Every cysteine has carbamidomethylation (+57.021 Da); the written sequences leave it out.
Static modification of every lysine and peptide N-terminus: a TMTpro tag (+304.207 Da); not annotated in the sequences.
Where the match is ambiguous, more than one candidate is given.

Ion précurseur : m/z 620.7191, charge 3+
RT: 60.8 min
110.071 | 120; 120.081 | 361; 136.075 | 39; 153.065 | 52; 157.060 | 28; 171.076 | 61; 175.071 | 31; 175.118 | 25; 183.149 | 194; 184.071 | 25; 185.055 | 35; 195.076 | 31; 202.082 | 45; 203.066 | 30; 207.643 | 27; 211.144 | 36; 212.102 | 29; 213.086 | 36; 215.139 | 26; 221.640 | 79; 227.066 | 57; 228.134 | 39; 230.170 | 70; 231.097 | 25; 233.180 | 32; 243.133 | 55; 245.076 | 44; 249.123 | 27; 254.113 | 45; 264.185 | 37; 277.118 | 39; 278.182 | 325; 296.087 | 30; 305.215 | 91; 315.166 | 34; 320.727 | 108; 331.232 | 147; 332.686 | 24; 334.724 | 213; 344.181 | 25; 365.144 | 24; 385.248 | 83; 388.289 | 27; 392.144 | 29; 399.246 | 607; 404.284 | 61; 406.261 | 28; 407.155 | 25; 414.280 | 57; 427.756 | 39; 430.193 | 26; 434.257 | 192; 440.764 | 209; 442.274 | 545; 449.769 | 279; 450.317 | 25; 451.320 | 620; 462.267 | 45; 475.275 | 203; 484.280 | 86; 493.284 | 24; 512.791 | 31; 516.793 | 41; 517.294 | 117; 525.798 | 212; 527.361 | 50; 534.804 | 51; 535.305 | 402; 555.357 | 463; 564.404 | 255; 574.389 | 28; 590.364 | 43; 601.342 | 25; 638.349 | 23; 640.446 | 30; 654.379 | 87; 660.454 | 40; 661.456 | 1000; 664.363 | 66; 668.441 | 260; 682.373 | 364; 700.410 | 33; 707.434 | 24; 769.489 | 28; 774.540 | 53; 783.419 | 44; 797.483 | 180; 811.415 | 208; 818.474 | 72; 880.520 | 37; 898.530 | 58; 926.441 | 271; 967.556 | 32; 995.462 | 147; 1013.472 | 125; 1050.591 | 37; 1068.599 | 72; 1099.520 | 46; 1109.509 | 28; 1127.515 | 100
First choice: HLLETSTLPIK
Confidence in the match: firm, 99%
Monoisotopic mass: 1859.1377 Da | Error: -1.2 ppm | Explained intensity: 57% | Cleavages seen: 10 of 10 | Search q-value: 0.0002 | Protein match: Aftiphilin (AFTPH, Q6ULP2) | Residues: 677-687 | Organism: Homo sapiens
Labelled peaks:
mz,ion
451.32,y1
564.40,y2
661.46,y3
331.23,y3^2
774.54,y4
442.27,b1
221.64,b1^2
555.36,b2
278.18,b2^2
668.44,b3
334.72,b3^2
797.48,b4
399.25,b4^2
898.53,b5
449.77,b5^2
493.28,b6^2
880.52,b5-18
440.76,b5-18^2
967.56,b6-18
484.28,b6-18^2
1068.60,b7-18
534.80,b7-18^2
414.28,a1
527.36,a2
640.45,a3
769.49,a4
183.15,internal LP-28
211.14,internal LP
213.09,internal ET-18
215.14,internal TL
231.10,internal ET
243.13,internal LE
344.18,internal LET
110.07,imm(H)
305.22,tag ion

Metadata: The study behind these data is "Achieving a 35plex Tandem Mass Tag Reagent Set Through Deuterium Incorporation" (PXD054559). Source species: Homo sapiens. Experimental condition: material: cells. Enzymatic digestion was performed using trypsin. Precursors were fragmented using HCD.